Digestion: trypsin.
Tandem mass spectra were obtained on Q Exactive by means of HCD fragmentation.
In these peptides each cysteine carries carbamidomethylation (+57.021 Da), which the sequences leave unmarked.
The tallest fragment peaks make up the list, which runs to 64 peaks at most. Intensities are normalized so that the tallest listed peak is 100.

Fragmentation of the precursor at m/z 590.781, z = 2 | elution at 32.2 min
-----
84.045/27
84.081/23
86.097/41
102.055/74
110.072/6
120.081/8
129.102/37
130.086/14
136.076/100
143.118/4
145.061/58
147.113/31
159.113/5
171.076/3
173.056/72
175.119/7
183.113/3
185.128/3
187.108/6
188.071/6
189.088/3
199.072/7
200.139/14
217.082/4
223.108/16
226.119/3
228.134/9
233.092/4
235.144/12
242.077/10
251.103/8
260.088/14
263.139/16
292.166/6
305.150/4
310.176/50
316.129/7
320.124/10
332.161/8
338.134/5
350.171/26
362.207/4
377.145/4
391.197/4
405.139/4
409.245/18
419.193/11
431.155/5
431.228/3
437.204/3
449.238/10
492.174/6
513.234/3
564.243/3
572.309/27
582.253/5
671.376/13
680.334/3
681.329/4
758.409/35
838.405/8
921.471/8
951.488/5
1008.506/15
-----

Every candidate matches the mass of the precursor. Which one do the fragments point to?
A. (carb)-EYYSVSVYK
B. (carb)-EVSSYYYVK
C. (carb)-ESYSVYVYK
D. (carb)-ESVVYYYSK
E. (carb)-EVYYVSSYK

(carb)-ESYSVYVYK (C).

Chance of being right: 90%
Assignments: 147.11 y1; 310.18 y2; 409.25 y3; 572.31 y4; 671.38 y5; 758.41 y6; 921.47 y7; 1008.51 y8; 173.06 b1; 260.09 b2; 129.10 y1-H2O; 130.09 y1-NH3; 292.17 y2-H2O; 242.08 b2-H2O; 405.14 b3-H2O; 492.17 b4-H2O; 145.06 a1; 159.11 int. SV-CO; 187.11 int. SV; 223.11 int. SY-CO; 233.09 int. SY-H2O; 235.14 int. VY-CO; 251.10 int. SY; 263.14 int. VY; 320.12 int. SYS-H2O; 332.16 int. YSV-H2O; 338.13 int. SYS; 350.17 int. YSV; 362.21 int. VYV; 437.20 int. SYSV; 449.24 int. SVYV; 513.23 int. YSVY; 84.05 Imm-E-H2O; 84.08 Imm-K-NH3; 102.06 Imm-E; 136.08 Imm-Y